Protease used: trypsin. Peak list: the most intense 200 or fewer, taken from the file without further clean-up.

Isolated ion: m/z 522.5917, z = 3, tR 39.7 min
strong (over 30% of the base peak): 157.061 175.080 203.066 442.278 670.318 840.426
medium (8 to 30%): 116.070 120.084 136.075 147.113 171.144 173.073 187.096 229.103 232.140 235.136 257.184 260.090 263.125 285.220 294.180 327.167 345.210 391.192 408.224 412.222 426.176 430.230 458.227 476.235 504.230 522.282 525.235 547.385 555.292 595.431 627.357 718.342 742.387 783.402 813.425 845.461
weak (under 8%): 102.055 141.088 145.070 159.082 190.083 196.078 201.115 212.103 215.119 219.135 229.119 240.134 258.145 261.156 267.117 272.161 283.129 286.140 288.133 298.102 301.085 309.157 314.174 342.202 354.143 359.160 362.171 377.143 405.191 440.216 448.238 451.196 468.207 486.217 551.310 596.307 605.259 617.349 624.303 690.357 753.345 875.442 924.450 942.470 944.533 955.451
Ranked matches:
1. VYFDVEADGQPLGR (very high, 99%)
Modifications: none; Monoisotopic mass: 1564.7522 Da; Intensity explained: 20%; Measured neutral mass: 1564.753 Da
Peak identities: 102.055 -> imm(E), 136.075 -> imm(Y), 232.140 -> y2, 442.278 -> y4, 525.235 -> b4, 596.307 -> a5, 624.303 -> b5, 627.357 -> y6, 742.387 -> y7, 753.345 -> b6, 813.425 -> y8, 924.450 -> y9-H2O, 942.470 -> y9